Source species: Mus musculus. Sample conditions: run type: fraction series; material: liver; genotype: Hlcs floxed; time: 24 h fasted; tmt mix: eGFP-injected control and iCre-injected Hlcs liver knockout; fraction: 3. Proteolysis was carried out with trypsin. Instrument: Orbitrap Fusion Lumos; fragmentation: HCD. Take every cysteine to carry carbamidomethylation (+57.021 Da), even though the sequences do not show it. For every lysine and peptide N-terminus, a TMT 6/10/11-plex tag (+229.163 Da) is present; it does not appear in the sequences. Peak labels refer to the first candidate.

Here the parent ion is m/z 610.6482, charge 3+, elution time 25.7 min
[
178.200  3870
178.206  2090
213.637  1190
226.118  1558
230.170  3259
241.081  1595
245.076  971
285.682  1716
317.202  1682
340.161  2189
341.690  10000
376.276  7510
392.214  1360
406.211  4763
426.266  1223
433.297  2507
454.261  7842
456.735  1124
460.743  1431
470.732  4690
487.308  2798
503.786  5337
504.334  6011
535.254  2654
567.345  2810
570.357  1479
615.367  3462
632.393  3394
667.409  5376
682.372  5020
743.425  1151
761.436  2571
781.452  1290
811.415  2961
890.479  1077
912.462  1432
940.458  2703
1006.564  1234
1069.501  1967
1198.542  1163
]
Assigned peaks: 376.276 y1, 504.334 y2, 632.393 y3, 761.436 y4, 890.479 y5, 317.202 b1, 454.261 b2, 567.345 b3, 682.372 b4, 341.690 b4^2+, 811.415 b5, 406.211 b5^2+, 940.458 b6, 470.732 b6^2+, 1069.501 b7, 535.254 b7^2+, 1198.542 b8, 487.308 y2-NH3, 615.367 y3-NH3, 743.425 y4-H2O, 426.266 a2, 912.462 a6, 245.076 int DE, 230.170 intact tag
Proposed peptides:
1. SHLDEEEEQQK	confident, 99%
Mods: only the fixed ones | Elemental formula: C71[13C]8H126N18[15N]2O29 | Monoisotopic mass: 1828.9209 Da | Mass error: +1.0 ppm | Bonds covered: 10 of 10 | Taxon: Mus musculus | Measured neutral mass: 1828.923 Da | Order not shown by the fragments: none